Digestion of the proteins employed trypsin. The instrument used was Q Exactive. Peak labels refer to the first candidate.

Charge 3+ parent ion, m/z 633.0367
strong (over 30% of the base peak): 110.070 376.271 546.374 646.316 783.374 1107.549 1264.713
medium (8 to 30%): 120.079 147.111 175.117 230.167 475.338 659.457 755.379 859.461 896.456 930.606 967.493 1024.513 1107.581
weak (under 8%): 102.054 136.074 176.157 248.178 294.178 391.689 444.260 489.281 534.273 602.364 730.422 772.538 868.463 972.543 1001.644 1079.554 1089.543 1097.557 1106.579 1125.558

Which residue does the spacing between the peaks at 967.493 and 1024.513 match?
The step is 57.020; glycine (G) has residue mass 57.021 and matches it.

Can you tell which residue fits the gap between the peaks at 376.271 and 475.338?
Gap of 99.067 observed, consistent with residue mass 99.068 for valine (V).

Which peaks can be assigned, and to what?
y1 +K(tmt) 376.271
y2 +V 475.338
y3 +A 546.374
y4 +L 659.457
y5 +I 772.538
y7 +GT 930.606
y8 +A 1001.644
b2 +(tmt)-VD 444.260
b4 +SD 646.316
b5 +H 783.374
b6 +L 896.456
b7 +A 967.493
b8 +G 1024.513
b9 +T 1125.558
b9-H2O 1107.549
a5 755.379
a6 868.463
a9 1097.557
immonium H 110.070
tag ion 230.167

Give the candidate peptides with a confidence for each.
(tmt)-VDSDHLAGTILAVK(tmt)
Posterior probability: 90%

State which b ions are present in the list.
b2, b4, b5, b6, b7, b8 and b9.

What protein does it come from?
Major facilitator superfamily (MFS) profile domain-containing protein (NEMVEDRAFT_v1g60630, A7RFE9), residues 176 to 189.

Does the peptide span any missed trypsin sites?
No missed sites.